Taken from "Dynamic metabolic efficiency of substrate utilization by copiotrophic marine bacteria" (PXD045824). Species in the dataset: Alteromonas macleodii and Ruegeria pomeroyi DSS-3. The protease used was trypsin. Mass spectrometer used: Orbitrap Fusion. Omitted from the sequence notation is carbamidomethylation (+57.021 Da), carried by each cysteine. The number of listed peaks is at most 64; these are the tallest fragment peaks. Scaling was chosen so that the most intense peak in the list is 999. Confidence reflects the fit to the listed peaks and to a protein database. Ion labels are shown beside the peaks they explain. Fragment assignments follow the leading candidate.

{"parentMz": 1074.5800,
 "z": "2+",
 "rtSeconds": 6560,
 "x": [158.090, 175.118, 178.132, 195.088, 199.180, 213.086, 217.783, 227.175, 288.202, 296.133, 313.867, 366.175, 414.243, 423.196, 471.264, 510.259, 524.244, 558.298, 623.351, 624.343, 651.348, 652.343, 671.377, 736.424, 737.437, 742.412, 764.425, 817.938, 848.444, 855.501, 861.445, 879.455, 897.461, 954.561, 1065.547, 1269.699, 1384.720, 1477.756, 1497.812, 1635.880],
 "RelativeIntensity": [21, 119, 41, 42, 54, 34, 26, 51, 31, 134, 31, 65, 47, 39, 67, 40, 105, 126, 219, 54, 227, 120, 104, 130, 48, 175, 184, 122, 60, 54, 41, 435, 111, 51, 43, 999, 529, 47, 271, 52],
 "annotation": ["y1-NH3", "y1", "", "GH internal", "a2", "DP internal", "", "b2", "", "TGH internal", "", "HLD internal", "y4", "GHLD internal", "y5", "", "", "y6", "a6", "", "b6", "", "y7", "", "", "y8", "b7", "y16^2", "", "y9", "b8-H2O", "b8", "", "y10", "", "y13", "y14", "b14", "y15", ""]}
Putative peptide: LLETGHLDPSMVIALSGPAAR
Match probability: 0.99
Other contenders: none
Modified residues: none
Molecular formula: C94H158N26O29S
Calculated mass: 2147.1409 Da
Precursor mass error: +2.1 ppm
Explained intensity: 83%
Bonds covered: 13 of 20
Protein: Na(+)-translocating NADH-quinone reductase subunit A (nqrA, Q5LLJ1)
Precursor neutral mass: 2147.145 Da
Residues the ladder does not order: E3-G5, P9-M11, P18-A20